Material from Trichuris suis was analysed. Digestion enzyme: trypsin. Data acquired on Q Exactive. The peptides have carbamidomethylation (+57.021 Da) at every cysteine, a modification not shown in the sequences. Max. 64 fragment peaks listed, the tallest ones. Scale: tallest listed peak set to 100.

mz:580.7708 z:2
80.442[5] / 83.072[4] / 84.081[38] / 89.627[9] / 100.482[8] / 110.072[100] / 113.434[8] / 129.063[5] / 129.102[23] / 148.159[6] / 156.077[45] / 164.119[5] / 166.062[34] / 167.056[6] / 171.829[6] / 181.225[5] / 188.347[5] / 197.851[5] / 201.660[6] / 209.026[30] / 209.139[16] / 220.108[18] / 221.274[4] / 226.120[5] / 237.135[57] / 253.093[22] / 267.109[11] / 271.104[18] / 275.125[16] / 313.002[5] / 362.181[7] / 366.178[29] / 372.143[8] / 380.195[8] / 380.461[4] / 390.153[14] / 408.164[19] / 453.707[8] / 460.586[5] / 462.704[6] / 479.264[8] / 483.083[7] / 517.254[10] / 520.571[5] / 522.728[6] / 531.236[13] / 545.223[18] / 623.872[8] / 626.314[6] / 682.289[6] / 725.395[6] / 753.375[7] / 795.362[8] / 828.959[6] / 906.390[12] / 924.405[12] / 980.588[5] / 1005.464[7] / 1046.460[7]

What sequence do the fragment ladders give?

Precursor (2+) at m/z 580.7708: neutral mass 1159.527 Da.

y series from the C-terminal end, starting value H2O + H+ (19.018):
y1 156.077: +137.059 = H
y2 271.104: +115.027 = D
y3 408.164: +137.060 = H
y4 545.223: +137.059 = H
y5 682.289: +137.066 = H
y6 795.362: +113.073 = L/I
y7 924.405: +129.043 = E
Spacing between the final y ion and MH+: 236.13 = a gap that may be H + V (this step gives no order)

The b ions, taken from the N-terminus, build up from a proton (1.007):
b2 237.135: +236.128 = a gap that may be H + V (this step gives no order)
b3 366.178: +129.043 = E
b4 479.264: +113.086 = L/I
b6 753.375: +274.111 = tentatively H + H
b8 1005.464: +252.089 = a gap that may be D + H (this step gives no order)
Subtract the last b ion from the whole peptide (MH+, less water): 137.06 = H

From these steps alone: [gap 236.128]ELHHHDH. L is written for L/I.

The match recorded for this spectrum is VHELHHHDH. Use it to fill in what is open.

VH accounts for the 236.128 gap (calc. 236.127).
Total: 1159.527 Da calculated, 1159.527 Da from the precursor.

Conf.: confident
Interpreted peaks: 110.072: imm H | 156.077: y1 | 209.139: a2 | 237.135: b2 | 253.093: y2-H2O | 267.109: HE internal | 271.104: y2 | 275.125: HH internal | 362.181: HEL-H2O internal | 366.178: b3 | 380.195: HEL internal | 390.153: y3-H2O | 408.164: y3 | 453.707: y7-H2O++ | 462.704: y7++ | 479.264: b4 | 517.254: HELH internal | 531.236: y8++ | 545.223: y4 | 682.289: y5 | 753.375: b6 | 795.362: y6 | 906.390: y7-H2O | 924.405: y7 | 1005.464: b8